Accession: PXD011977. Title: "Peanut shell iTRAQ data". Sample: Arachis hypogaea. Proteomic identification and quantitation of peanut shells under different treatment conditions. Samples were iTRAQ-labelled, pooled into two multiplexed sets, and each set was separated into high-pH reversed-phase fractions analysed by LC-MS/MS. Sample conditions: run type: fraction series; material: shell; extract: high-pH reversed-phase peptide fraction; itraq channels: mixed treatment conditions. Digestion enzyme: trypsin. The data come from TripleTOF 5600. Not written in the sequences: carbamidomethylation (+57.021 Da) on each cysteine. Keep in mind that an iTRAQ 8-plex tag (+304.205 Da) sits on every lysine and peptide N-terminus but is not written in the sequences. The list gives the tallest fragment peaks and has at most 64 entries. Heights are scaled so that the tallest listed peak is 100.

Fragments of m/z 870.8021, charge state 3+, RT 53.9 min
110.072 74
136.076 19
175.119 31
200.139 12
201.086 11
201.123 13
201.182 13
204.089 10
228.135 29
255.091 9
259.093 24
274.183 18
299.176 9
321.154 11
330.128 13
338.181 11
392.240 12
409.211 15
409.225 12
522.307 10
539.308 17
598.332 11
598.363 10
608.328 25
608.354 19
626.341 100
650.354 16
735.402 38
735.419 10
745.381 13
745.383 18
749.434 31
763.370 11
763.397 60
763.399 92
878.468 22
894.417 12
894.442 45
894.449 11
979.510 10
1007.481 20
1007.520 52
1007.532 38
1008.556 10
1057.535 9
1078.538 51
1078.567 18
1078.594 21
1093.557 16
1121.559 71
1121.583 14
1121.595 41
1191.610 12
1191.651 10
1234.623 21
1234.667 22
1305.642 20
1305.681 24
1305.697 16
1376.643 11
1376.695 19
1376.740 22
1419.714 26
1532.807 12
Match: SFSHMLNLANLAEEVQIAYR - confident
PTMs: only the fixed ones | Molecular formula: C109[13C]7H184N31[15N]O34S | Precursor error: +10.2 ppm | Backbone bonds with an ion: 19 of 19 | Measured neutral mass: 2609.384 Da | Residues whose order the peaks leave open: none
Peak labels:
175.119	y1
338.181	y2
409.225	y3
522.307	y4
650.354	y5
749.434	y6
878.468	y7
1007.520	y8
1078.567	y9
1191.651	y10
1305.681	y11
1376.695	y12
392.240	b1
539.308	b2
626.341	b3
763.399	b4
894.442	b5
1007.532	b6
1121.583	b7
1234.667	b8
1305.697	b9
1419.714	b10
1532.807	b11
321.154	y2-NH3
608.328	b3-H2O
745.383	b4-H2O
200.139	int(LN-CO)
201.086	int(AE)
228.135	int(LN)
259.093	int(EE)
330.128	int(AEE)
110.072	imm(H)
136.076	imm(Y)